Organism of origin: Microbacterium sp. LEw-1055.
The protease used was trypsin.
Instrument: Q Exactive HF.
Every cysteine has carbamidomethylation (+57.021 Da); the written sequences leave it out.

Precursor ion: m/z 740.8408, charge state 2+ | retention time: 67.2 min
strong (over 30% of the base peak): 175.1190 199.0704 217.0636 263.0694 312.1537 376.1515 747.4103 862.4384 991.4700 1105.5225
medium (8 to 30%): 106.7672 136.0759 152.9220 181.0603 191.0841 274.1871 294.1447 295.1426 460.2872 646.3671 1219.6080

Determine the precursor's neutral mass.
Using (m/z − 1.00728) × 2, the mass is 1479.667 Da.

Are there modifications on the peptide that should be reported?
Yes. Modification(s): oxidation on M1.

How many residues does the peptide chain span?
It has 12 residues.

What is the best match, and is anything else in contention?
{"M[Oxidation]DLNEDTWSVVR": "99%"}

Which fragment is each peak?
175.1190 -> y1 | 199.0704 -> b2-CH4SO | 263.0694 -> b2 | 274.1871 -> y2 | 312.1537 -> b3-CH4SO | 376.1515 -> b3 | 460.2872 -> y4 | 646.3671 -> y5 | 747.4103 -> y6 | 862.4384 -> y7 | 991.4700 -> y8 | 1105.5225 -> y9

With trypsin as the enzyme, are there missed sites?
None present.

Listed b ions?
b2 and b3.

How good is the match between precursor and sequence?
The calculated m/z comes out at 740.8405, for an error of +0.4 ppm.